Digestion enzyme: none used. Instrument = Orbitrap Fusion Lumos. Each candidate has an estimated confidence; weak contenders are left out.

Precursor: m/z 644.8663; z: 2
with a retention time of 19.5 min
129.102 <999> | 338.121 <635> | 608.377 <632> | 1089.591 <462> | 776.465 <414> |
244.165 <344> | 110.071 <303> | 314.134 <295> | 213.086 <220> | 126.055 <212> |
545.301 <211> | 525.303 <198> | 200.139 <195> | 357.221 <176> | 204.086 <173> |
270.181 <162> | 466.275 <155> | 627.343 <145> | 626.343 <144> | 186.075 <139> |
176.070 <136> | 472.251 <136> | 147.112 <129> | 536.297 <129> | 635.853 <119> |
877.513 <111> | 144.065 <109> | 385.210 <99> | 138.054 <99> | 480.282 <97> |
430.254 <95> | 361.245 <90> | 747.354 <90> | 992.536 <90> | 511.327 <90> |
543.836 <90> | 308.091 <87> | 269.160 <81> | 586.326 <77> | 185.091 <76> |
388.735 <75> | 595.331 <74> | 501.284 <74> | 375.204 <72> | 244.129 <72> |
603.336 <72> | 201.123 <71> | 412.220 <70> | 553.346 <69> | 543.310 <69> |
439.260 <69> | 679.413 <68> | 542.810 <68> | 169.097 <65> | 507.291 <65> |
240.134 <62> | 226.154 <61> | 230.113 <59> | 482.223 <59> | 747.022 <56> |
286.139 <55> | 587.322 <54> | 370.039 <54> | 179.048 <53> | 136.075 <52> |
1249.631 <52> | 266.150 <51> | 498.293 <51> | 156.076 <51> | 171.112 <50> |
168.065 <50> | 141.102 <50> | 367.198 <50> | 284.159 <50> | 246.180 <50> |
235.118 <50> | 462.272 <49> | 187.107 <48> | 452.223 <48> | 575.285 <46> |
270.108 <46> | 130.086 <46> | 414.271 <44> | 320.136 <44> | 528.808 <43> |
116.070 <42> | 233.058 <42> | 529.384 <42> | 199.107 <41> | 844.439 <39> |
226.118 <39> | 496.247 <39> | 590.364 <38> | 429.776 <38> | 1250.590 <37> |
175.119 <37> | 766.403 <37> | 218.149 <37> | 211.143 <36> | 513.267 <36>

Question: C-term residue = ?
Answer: K = lysine.

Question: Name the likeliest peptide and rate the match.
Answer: AKPDTPAPPPAVK - firm

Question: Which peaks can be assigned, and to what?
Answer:
y1-H2O 129.102
y1-NH3 130.086
y1 147.112
b2 200.139
y2 246.180
int. PAP 266.150
int. PDT 314.134
int. TPAP 367.198
y8 2+ 388.735
b4 412.220
y4 414.271
y9-H2O 2+ 430.254
y9 2+ 439.260
int. PPPAV 462.272
int. PDTPA 482.223
y5 511.327
b5 513.267
y11-H2O 2+ 536.297
y11 2+ 545.301
y6 608.377
y7 679.413
y8 776.465
y9 877.513
y10 992.536
y11 1089.591

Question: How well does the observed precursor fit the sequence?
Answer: Using the theoretical m/z of 644.8666, one obtains an error of -0.5 ppm.

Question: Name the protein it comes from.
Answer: Nucleolin (LOC103513769, A0A3Q0J7K5), residues 52 to 64.